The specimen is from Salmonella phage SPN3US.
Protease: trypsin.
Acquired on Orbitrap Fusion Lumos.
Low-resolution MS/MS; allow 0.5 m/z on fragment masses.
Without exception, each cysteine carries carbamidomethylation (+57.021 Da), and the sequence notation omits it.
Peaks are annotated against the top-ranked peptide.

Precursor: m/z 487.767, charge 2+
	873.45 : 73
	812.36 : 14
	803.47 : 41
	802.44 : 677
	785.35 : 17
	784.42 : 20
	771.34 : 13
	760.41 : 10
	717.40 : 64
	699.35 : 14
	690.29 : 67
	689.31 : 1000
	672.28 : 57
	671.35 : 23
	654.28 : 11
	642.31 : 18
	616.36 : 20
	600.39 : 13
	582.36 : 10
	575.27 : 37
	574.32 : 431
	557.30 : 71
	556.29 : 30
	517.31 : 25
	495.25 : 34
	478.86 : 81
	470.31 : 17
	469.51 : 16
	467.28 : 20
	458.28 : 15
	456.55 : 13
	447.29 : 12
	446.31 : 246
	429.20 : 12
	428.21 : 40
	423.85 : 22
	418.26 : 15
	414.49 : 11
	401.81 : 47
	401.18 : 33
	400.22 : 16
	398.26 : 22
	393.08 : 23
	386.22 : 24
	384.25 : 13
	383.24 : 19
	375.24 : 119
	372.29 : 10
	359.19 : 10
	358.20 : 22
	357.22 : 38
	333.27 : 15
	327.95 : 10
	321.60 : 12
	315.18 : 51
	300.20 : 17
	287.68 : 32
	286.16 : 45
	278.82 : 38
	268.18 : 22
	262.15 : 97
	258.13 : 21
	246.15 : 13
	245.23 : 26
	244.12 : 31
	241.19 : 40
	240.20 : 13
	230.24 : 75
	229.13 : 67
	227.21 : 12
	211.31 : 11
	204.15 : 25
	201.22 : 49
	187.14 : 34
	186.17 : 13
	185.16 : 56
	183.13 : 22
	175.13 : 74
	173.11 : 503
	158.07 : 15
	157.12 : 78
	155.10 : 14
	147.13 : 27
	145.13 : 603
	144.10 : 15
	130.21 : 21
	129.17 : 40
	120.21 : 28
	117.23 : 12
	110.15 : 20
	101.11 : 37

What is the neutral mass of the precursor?
973.519 Da, the result of (m/z minus 1.00728) times 2.

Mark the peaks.
145.13,a(2)
157.12,y(1)-H2O
173.11,b(2)
175.13,y(1)
244.12,y(2)-H2O
258.13,a(3)
262.15,y(2)
268.18,b(3)-H2O
286.16,b(3)
287.68,y(5)++
357.22,y(3)-H2O
375.24,y(3)
401.18,b(4)
446.31,y(4)
447.29,y(4) iso1
478.86,prec-H2O++
556.29,y(5)-H2O
557.30,y(5)-NH3
574.32,y(5)
575.27,y(5) iso1
671.35,y(6)-H2O
672.28,y(6)-NH3
689.31,y(6)
690.29,y(6) iso1
784.42,y(7)-H2O
802.44,y(7)
803.47,y(7) iso1
873.45,y(8)

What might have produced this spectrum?
1. TAIDQALSR (secure)

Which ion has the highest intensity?
The signal at m/z 689.31 corresponds to y(6), namely the last 6 residues (DQALSR), charge 1+.

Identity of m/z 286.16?
m/z 286.16 is labelled b(3), which refers to the first 3 residues (TAI), charge 1+.

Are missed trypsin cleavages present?
No missed cleavages.